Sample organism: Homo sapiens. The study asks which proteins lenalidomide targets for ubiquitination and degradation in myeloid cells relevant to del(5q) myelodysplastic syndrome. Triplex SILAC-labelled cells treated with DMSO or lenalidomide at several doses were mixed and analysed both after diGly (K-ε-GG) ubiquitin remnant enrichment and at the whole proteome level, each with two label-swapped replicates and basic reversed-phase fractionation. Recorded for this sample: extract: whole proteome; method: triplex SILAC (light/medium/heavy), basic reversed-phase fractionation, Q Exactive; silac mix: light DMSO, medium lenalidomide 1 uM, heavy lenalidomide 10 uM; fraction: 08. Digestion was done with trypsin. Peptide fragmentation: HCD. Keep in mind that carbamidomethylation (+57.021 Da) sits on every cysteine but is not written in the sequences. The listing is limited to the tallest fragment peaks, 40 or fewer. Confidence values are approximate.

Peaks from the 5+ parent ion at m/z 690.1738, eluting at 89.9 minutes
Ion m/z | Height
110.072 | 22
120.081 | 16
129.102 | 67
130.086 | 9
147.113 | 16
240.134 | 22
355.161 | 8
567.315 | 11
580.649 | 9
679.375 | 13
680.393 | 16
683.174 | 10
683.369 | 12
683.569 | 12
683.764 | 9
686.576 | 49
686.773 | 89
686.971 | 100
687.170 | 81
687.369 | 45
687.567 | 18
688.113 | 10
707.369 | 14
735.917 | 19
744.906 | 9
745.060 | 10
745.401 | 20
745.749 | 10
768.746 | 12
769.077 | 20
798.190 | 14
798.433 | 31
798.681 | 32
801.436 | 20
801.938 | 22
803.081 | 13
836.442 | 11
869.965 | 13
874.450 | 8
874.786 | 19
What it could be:
#1 EKDVLIKDTTALSFFHMLNGAALRGEIETVK: probable
Monoisotopic mass: 3445.8279 Da | Cleavages seen: 9 of 30 | Protein match: Leucine-rich PPR motif-containing protein, mitochondrial (LRPPRC, P42704)
Marked peaks:
Imm-H	110.07
Imm-F	120.08
y1-H2O	129.10
y1-NH3	130.09
y1	147.11
b2-H2O	240.13
b3-H2O	355.16
b5-H2O	567.32
y13^2+	679.38
b6-H2O	680.39
precursor-H2O^5+	686.58
precursor-NH3^5+	686.77
precursor-NH3^5+ iso1	686.97
precursor-NH3^5+ iso2	687.17
precursor-NH3^5+ iso3	687.37
y19^3+	707.37
y14^2+	735.92
y20^3+	745.06
y20^3+ iso1	745.40
y21^3+	768.75
y21^3+ iso1	769.08
y15^2+	801.44
y15^2+ iso1	801.94
y16^2+	869.97
y24^3+	874.45
y24^3+ iso1	874.79